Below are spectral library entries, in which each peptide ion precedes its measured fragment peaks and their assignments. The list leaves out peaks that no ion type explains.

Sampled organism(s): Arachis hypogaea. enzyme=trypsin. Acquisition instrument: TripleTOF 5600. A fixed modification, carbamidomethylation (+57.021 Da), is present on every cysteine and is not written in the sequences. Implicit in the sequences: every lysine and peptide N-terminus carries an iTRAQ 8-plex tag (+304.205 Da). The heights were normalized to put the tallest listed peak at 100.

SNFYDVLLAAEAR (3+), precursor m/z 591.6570
-----
productMz 931.460; h 100; annotation b5
productMz 517.279; h 59; annotation y5
productMz 506.283; h 55; annotation b2
productMz 136.074; h 42; annotation imm. Y
productMz 630.347; h 40; annotation y6
productMz 246.155; h 35; annotation y2
productMz 653.352; h 35; annotation b3
productMz 743.454; h 27; annotation y7
productMz 175.117; h 24; annotation y1
productMz 446.234; h 20; annotation y4
productMz 1030.501; h 16; annotation b6
productMz 158.091; h 15; annotation y1-NH3
productMz 392.244; h 13; annotation b1
productMz 229.127; h 11; annotation y2-NH3
productMz 272.125; h 11; annotation int. AAE
productMz 201.087; h 11; annotation int. AE
productMz 625.359; h 11; annotation a3
productMz 957.532; h 9; annotation y9
productMz 185.128; h 7; annotation int. LA
-----
Match confidence: 0.99

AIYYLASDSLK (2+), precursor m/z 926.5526
-----
productMz 376.251; h 100; annotation b1
productMz 489.339; h 50; annotation b2
productMz 451.311; h 32; annotation y1
productMz 652.390; h 27; annotation b3
productMz 924.548; h 22; annotation y6
productMz 815.454; h 17; annotation b4
productMz 853.505; h 13; annotation y5
productMz 461.346; h 13; annotation a2
productMz 999.570; h 12; annotation b6
productMz 1363.738; h 12; annotation y9
-----
Match confidence: 0.99